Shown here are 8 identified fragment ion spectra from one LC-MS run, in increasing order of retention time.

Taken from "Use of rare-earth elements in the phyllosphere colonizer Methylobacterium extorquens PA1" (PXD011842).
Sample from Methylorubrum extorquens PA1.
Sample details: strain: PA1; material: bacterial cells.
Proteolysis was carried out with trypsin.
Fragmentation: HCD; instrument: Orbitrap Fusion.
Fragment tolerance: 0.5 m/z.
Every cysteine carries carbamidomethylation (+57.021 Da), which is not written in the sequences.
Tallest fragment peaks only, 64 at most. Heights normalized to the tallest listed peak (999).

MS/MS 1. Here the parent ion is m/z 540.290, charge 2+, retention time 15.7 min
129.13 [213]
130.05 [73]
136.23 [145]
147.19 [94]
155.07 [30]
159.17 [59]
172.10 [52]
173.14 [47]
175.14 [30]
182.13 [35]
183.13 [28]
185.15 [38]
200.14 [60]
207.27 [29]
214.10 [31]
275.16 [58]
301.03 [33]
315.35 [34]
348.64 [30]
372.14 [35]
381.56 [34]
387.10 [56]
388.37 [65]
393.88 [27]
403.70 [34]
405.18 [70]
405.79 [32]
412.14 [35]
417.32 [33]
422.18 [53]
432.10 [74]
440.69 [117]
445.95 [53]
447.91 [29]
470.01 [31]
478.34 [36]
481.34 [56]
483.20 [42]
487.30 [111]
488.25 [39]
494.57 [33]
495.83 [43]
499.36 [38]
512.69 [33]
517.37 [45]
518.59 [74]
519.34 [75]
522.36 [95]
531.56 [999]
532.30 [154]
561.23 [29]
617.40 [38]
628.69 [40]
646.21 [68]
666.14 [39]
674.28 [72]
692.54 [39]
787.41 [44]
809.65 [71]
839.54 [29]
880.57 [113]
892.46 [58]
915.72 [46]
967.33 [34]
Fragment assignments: [(147.19, "y1 +K"), (388.37, "y3 +LK"), (517.37, "y4 +E"), (880.57, "y7 +AYE"), (440.69, "y7++"), (200.14, "b2 +QA"), (129.13, "y1-H2O"), (499.36, "y4-H2O"), (182.13, "b2-H2O"), (417.32, "b4-NH3"), (674.28, "b6-H2O"), (787.41, "b7-H2O"), (172.10, "a2"), (531.56, "parent-H2O++"), (136.23, "immonium Y")]
Sequences that fit:
1. QAAYEELKK (confident)
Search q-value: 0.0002; Protein match: UTP--glucose-1-phosphate uridylyltransferase (galU, A0A2N9AP30); Residues the ladder does not order: Q1-A2, A3-E5, L7-K8

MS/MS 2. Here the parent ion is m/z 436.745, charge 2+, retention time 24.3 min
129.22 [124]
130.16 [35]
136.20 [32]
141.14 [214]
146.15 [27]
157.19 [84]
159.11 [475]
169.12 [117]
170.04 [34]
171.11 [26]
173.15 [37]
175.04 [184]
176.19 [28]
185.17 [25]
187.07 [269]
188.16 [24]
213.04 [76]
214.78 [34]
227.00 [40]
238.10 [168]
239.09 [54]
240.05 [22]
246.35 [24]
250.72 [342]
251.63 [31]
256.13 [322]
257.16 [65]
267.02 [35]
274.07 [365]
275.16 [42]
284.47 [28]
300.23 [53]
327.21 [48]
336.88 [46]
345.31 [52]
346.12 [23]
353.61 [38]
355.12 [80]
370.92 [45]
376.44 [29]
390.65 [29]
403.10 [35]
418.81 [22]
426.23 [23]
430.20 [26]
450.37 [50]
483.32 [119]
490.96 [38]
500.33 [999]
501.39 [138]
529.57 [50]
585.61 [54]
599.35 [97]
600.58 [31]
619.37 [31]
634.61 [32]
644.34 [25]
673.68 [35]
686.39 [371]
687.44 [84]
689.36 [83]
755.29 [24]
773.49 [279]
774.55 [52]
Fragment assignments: [(175.04, "y1 +R"), (500.33, "y4 +PEV"), (250.72, "y4++"), (686.39, "y6 +SV"), (773.49, "y7 +S"), (187.07, "b2 +VS"), (157.19, "y1-H2O"), (483.32, "y4-NH3"), (169.12, "b2-H2O"), (355.12, "b4-H2O"), (159.11, "a2"), (256.13, "b3-H2O or y2-H2O"), (274.07, "b3 or y2"), (599.35, "y5 or b6"), (501.39, "y4 isotope"), (687.44, "y6 isotope"), (774.55, "y7 isotope")]
Sequences that fit:
1. VSSVPEVR (confident)
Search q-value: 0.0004; Protein match: Cytidylate kinase (cmk, A0AAX3WPA6); Residues the ladder does not order: S3-V4, P5-V7

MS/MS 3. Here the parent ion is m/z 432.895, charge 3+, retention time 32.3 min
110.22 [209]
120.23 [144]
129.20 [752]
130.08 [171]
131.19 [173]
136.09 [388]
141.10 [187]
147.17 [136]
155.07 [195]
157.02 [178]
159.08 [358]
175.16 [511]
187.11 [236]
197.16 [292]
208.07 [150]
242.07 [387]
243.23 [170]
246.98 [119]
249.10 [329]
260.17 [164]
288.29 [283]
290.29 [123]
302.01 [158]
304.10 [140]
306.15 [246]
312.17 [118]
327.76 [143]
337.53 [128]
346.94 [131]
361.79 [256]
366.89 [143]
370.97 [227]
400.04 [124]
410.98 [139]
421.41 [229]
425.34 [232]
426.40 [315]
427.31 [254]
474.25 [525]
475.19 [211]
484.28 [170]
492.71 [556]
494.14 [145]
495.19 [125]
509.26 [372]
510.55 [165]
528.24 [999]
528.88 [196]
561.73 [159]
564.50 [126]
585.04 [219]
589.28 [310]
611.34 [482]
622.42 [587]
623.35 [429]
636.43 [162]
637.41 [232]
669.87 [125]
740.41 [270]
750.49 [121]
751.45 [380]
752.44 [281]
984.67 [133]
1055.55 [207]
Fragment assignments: [(175.16, "y1 +R"), (288.29, "y2 +L"), (474.25, "y3 +W"), (611.34, "y4 +H"), (306.15, "y4++"), (740.41, "y5 +E"), (370.97, "y5++"), (492.71, "y7++ +DE"), (1055.55, "y8 +A"), (528.24, "y8++"), (585.04, "y9++ +I"), (242.07, "b2 +KI"), (561.73, "b9++"), (110.22, "immonium H"), (159.08, "immonium W"), (475.19, "y3 isotope")]
Sequences that fit:
1. KIADEEHWLR (confident)
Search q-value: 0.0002; Residues the ladder does not order: D4-E5

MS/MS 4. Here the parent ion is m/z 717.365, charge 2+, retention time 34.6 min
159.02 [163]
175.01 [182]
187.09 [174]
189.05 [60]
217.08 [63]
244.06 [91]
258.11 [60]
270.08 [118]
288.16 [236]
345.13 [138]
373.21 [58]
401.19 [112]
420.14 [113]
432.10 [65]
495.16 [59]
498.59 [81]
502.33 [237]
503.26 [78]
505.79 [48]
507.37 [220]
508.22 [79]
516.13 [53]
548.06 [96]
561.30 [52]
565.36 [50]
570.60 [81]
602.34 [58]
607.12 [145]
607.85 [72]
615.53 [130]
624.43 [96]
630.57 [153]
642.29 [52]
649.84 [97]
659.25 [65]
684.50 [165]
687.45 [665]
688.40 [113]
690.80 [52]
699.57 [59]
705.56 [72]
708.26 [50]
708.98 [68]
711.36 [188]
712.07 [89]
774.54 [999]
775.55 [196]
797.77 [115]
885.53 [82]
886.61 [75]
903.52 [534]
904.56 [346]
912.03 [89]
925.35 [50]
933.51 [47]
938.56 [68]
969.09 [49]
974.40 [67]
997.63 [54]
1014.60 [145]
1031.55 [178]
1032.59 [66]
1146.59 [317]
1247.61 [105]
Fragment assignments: [(175.01, "y1 +R"), (401.19, "y3 +IL"), (502.33, "y4 +T"), (687.45, "y6 +GQ"), (774.54, "y7 +S"), (903.52, "y8 +E"), (1031.55, "y9 +Q"), (1146.59, "y10 +D"), (1247.61, "y11 +T"), (624.43, "y11++"), (187.09, "b2 +VS"), (885.53, "y8-H2O"), (1014.60, "y9-NH3"), (507.37, "y9-H2O++"), (615.53, "y11-H2O++"), (270.08, "b3-H2O"), (642.29, "b6-H2O"), (159.02, "a2"), (288.16, "y2 or b3"), (688.40, "y6 isotope"), (775.55, "y7 isotope"), (904.56, "y8 isotope"), (1032.59, "y9 isotope")]
Sequences that fit:
1. VSTDQESGQTILR (confident)
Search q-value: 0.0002; Protein match: Elongation factor G (fusA, A9W4P8); Residues the ladder does not order: V1-S2, G8-Q9

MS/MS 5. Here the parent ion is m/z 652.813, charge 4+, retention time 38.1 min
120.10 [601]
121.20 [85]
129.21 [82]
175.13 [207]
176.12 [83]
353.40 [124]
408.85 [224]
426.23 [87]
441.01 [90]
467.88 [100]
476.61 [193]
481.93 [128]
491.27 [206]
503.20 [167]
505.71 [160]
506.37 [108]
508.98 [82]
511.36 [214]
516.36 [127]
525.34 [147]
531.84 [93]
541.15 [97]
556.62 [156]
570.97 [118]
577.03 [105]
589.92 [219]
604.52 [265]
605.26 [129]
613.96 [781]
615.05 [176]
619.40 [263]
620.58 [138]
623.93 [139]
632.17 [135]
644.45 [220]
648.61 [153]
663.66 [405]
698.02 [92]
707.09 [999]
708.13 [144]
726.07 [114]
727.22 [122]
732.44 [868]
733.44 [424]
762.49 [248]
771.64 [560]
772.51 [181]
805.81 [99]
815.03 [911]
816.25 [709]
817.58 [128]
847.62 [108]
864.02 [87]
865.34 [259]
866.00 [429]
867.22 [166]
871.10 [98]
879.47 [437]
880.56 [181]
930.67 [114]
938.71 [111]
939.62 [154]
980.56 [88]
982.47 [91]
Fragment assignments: [(175.13, "y1 +R"), (604.52, "y5"), (613.96, "y11++"), (663.66, "y12++ +V"), (707.09, "y13++ +S"), (771.64, "y14++ +E"), (815.03, "y15++ +S"), (865.34, "y16++ +T"), (619.40, "b5"), (732.44, "b6 +L"), (879.47, "b7 +F"), (980.56, "b8 +T"), (648.61, "parent-H2O++++"), (120.10, "immonium F"), (620.58, "b5 isotope"), (733.44, "b6 isotope"), (880.56, "b7 isotope")]
Sequences that fit:
1. PRSDYLFTSESVSEGHPDKVSDR (confident)
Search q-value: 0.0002; Protein match: S-adenosylmethionine synthase (metK, A9W731); Residues the ladder does not order: P1-Y5, S13-D18, K19-D22

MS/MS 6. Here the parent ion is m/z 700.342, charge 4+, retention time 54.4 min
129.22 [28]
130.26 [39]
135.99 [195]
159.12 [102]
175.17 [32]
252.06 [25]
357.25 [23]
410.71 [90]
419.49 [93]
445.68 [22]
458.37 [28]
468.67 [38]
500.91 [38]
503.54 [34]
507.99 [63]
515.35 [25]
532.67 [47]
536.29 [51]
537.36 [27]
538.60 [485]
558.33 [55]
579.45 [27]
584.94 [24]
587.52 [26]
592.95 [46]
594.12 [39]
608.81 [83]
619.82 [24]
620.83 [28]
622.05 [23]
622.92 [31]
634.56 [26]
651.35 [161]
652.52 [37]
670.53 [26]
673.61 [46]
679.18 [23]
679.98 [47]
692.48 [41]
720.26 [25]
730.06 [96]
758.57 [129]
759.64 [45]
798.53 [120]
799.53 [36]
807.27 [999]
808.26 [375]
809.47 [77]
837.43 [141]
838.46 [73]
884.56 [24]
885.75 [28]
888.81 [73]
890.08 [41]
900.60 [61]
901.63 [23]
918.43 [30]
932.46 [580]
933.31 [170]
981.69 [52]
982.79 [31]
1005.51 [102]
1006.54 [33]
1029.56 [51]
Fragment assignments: [(175.17, "y1 +R"), (558.33, "y5"), (608.81, "y10++"), (730.06, "y12++ +LE"), (758.57, "y13++ +G"), (807.27, "y14++ +P"), (538.60, "y14+++"), (981.69, "y17++ +VSY"), (252.06, "b2 +NH"), (536.29, "b5 +ANV"), (651.35, "b6 +D"), (837.43, "b7 +W"), (419.49, "b7++"), (357.25, "y3-NH3"), (918.43, "b8-H2O"), (1005.51, "b9-H2O"), (135.99, "immonium Y"), (159.12, "immonium W"), (652.52, "b6 isotope"), (838.46, "b7 isotope")]
Sequences that fit:
1. NHANVDWVSYPGLESDRYHALAQR (confident)
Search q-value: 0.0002; Protein match: O-acetylhomoserine/O-acetylserine sulfhydrylase (Mchl_2764, B7KPL7); Residues the ladder does not order: N1-H2, A3-V5, V8-Y10, L13-E14, S15-H19, A20-Q23

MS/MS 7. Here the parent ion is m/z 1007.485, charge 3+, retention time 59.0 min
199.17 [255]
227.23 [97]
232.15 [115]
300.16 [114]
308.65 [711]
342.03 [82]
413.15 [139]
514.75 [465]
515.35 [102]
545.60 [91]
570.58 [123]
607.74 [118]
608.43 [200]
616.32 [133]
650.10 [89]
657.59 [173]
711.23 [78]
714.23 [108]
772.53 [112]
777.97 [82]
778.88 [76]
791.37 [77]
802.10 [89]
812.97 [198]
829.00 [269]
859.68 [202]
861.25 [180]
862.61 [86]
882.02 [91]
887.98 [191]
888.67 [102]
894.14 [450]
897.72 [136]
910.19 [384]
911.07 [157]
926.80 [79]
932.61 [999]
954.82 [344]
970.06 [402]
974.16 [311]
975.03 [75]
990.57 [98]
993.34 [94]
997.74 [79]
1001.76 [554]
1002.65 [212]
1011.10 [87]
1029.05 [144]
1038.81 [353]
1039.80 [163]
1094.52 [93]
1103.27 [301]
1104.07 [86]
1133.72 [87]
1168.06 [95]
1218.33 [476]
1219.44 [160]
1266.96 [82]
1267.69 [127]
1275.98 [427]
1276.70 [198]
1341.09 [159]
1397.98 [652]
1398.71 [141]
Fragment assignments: [(232.15, "y2 +GR"), (616.32, "y5 +VRE"), (308.65, "y5++"), (514.75, "y9++"), (607.74, "y11++ +GE"), (657.59, "y12++ +V"), (777.97, "y14++ +QL"), (859.68, "y15++ +Y"), (910.19, "y16++ +T"), (974.16, "y17++ +K"), (1038.81, "y18++ +E"), (1103.27, "y19++ +E"), (1218.33, "y21++ +TE"), (1275.98, "y22++ +D"), (894.14, "y23+++ +E"), (1397.98, "y24++ +D"), (970.06, "y25+++ +L"), (227.23, "b2 +LL"), (342.03, "b3 +D"), (932.61, "b16++"), (199.17, "a2"), (714.23, "y13++ or y6-NH3"), (1001.76, "parent-H2O+++")]
Sequences that fit:
1. LLDEDTEEEKTYQLVGEPEADVREGR (confident)
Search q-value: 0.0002; Protein match: Transcription elongation factor GreA (greA, A0A1S1P4F8); Residues the ladder does not order: T6-E7, Q13-L14, P18-D21, V22-E24, G25-R26

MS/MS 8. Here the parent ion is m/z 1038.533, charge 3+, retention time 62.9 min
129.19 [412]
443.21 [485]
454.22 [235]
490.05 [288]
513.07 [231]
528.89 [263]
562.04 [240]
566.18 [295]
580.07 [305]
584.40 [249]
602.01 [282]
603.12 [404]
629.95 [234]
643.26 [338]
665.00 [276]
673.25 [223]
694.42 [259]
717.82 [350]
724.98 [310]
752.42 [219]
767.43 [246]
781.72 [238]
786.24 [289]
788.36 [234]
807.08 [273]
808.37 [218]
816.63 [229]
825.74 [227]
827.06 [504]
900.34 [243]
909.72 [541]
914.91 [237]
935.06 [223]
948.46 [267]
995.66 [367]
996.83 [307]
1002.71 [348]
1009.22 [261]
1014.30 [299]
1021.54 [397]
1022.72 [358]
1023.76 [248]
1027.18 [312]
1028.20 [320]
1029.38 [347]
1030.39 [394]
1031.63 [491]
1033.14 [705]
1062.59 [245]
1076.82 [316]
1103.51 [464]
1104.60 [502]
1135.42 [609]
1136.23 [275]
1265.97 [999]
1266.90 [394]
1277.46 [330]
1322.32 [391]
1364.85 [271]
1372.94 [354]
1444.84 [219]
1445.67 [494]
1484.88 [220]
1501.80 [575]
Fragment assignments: [(1002.71, "y9"), (1103.51, "y10 +T"), (1444.84, "y13 +PED"), (1501.80, "y14 +G"), (1135.42, "y21++"), (1265.97, "y23++ +CT"), (1322.32, "y24++ +L"), (584.40, "b6"), (1062.59, "b10"), (629.95, "b12++ +PV"), (1484.88, "b14 +IL"), (948.46, "b18++"), (454.22, "b5-NH3")]
Sequences that fit:
1. KLSAALCTGCPVILKGPEDTPASCAELVR (probable)
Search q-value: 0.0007; Residues the ladder does not order: K1-A5, C7-T8, G9-C10, P11-V12, P17-E18, P21-R29